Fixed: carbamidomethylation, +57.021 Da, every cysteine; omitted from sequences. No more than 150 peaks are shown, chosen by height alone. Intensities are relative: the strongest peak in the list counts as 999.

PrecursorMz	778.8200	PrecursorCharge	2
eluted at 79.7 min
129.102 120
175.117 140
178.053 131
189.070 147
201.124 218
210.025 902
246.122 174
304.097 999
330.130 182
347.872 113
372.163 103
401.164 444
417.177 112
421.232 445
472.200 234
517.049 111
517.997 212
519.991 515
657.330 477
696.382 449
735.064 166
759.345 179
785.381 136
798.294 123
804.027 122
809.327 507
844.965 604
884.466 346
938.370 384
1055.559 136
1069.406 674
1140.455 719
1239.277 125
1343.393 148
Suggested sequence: GMDIAMEGMCQGEK (confidence 0.90)
Modifications: only the fixed ones
Elemental formula: C60H101N17O23S4
Calculated mass: 1555.6139 Da
Matched intensity: 35%
Bond coverage: 6 of 13
Source protein: peptidylprolyl isomerase (fkb-3, O16309)
Location: 205-218
Measured neutral mass: 1555.625 Da
Marked peaks: 129.102 is y1-H2O; 189.070 is b2; 304.097 is b3; 417.177 is b4; 809.327 is y7; 938.370 is y8; 1069.406 is y9; 1140.455 is y10

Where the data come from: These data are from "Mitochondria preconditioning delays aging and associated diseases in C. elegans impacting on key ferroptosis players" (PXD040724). The biological material was derived from Caenorhabditis elegans. Recorded for this sample: material: whole worms; extract: tryptic digest of worm lysate. Protein cleavage by trypsin. For these measurements the instrument was Q Exactive.